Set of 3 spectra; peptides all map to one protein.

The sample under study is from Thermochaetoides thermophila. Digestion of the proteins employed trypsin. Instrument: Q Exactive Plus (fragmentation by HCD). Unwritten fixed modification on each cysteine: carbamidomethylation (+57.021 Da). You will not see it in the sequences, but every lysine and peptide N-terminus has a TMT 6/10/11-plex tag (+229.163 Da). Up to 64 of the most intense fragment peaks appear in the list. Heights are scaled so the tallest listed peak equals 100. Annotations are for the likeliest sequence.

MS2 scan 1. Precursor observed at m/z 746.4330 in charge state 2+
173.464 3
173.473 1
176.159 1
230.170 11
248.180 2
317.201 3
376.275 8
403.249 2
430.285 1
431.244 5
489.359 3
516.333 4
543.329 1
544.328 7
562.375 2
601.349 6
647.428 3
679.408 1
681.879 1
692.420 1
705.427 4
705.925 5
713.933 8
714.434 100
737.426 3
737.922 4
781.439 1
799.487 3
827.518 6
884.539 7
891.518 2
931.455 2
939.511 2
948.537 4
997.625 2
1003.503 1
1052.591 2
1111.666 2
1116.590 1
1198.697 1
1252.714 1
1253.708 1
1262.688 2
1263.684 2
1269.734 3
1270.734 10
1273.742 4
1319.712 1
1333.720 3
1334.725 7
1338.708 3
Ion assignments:
* 376.28 = y1 +K
* 489.36 = y2 +I
* 647.43 = y4 +GT
* 891.52 = y6 +PM(ox)
* 948.54 = y7 +G
* 317.20 = b1 +S
* 431.24 = b2 +N
* 544.33 = b3 +L
* 601.35 = b4 +G
* 1003.50 = b8
* 1116.59 = b9 +I
* 827.52 = y6-64
* 884.54 = y7-64
* 997.63 = y8-64
* 1111.67 = y9-64
* 781.44 = b6-64
* 939.51 = b8-64
* 1052.59 = b9-64
* 403.25 = a2
* 516.33 = a3
* 714.43 = prec-64^2
* 737.43 = prec-18^2
* 737.92 = prec-17^2
* 230.17 = tag ion
Peptide call: SNLGPM(ox)GTIK
Conf.: high

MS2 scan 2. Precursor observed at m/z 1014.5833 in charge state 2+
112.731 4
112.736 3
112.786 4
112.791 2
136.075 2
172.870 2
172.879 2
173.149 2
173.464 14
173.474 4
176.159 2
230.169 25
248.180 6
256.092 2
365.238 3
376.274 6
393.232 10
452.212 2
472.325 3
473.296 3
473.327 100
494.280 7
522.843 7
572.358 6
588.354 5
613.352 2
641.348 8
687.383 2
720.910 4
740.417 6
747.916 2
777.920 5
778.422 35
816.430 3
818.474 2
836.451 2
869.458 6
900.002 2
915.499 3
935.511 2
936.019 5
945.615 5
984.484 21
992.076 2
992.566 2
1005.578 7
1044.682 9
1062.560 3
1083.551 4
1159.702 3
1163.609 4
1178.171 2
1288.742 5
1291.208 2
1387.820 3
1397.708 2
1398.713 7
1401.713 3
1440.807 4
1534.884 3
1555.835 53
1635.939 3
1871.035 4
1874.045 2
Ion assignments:
* 376.27 = y1 +K
* 473.33 = y2 +P
* 588.35 = y3 +D
* 945.62 = y4 +K
* 1044.68 = y5 +V
* 522.84 = y5^2
* 1159.70 = y6 +D
* 1288.74 = y7 +E
* 1387.82 = y8 +V
* 1534.88 = y9 +F
* 1635.94 = y10 +T
* 818.47 = y10^2
* 393.23 = b1 +Y
* 494.28 = b2 +T
* 641.35 = b3 +F
* 740.42 = b4 +V
* 869.46 = b5 +E
* 984.48 = b6 +D
* 1083.55 = b7 +V
* 1440.81 = b8 +K
* 720.91 = b8^2
* 1555.84 = b9 +D
* 778.42 = b9^2
* 365.24 = a1
* 613.35 = a3
* 1005.58 = prec-18^2
* 572.36 = int DVK
* 687.38 = int DVKD
* 136.08 = imm(Y)
* 230.17 = tag ion
Peptide call: YTFVEDVKDPK
Conf.: high

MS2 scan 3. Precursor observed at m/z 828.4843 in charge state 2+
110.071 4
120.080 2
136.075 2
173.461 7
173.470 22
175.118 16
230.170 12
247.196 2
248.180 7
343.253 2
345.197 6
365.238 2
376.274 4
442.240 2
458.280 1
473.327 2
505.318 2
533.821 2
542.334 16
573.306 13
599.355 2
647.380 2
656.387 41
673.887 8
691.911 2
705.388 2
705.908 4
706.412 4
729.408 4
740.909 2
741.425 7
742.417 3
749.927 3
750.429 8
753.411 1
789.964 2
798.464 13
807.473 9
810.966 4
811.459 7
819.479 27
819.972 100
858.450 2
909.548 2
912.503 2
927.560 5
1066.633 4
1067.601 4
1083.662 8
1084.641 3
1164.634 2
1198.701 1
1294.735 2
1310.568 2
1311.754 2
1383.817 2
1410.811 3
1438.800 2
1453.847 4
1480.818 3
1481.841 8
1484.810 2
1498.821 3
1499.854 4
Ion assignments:
* 175.12 = y1 +R
* 927.56 = y8
* 1083.66 = y9 +R
* 542.33 = y9^2
* 345.20 = b1 +D
* 458.28 = b2 +I
* 573.31 = b3 +D
* 729.41 = b4 +R
* 858.45 = b5 +E
* 599.36 = b8^2 +LLL
* 1311.75 = b9 +N
* 1410.81 = b10 +V
* 705.91 = b10^2
* 1481.84 = b11 +A
* 741.43 = b11^2
* 442.24 = y4-17
* 909.55 = y8-18
* 1066.63 = y9-17
* 533.82 = y9-17^2
* 1453.85 = a11
* 819.48 = prec-18^2
* 819.97 = prec-17^2
* 230.17 = tag ion
* 706.41 = b10^2 13C
Peptide call: DIDRELLLNVAR
Conf.: high

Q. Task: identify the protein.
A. T-complex protein 1 subunit zeta (CTHT_0019120, G0S2Z9, Chaetomium thermophilum).

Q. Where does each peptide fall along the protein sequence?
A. SNLGPMGTIK (36-45), DIDRELLLNVAR (142-153), YTFVEDVKDPK (361-371).

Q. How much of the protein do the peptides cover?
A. Coverage 6% (33/546 residues).